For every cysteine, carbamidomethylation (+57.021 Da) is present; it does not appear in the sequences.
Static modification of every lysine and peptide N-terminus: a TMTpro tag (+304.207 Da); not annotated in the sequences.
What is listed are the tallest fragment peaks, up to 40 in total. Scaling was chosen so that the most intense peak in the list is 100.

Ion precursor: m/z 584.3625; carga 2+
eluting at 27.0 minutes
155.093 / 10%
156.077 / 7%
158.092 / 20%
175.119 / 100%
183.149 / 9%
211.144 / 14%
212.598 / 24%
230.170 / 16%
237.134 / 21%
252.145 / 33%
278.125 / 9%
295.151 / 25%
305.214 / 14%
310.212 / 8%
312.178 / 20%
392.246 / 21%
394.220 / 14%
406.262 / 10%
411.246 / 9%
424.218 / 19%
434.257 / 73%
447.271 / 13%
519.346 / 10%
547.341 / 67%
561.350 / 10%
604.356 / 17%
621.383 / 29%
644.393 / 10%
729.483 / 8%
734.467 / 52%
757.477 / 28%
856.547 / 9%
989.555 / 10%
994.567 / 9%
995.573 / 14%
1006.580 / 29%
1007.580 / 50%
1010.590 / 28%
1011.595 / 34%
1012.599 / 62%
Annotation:
mz,ion
175.119,y1
434.257,b1
547.341,b2
734.467,y6
621.383,y5
757.477,b4
295.151,y2-NH3
237.134,internal VH
312.178,y2
158.092,y1-NH3
604.356,y5-NH3
211.144,internal LP
305.214,cleaved tag
394.220,y3-NH3
447.271,internal PIVH
519.346,a2
644.393,b3
406.262,a1
856.547,b5
411.246,y3
183.149,internal LP-CO
310.212,internal PIV
729.483,a4
Sequence: ELPIVHR
Confidence: 0.85
Also possible: EIPIVHR (0.10)
Mass alone cannot separate the I and L versions.
Neutral mass: 1166.710 Da

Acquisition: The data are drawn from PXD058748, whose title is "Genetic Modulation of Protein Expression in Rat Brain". The sample was prepared from Rattus norvegicus. The sample: material: whole brain. Peptides were generated by digestion with trypsin. Fragmentation was carried out by HCD, with Orbitrap Fusion as the instrument.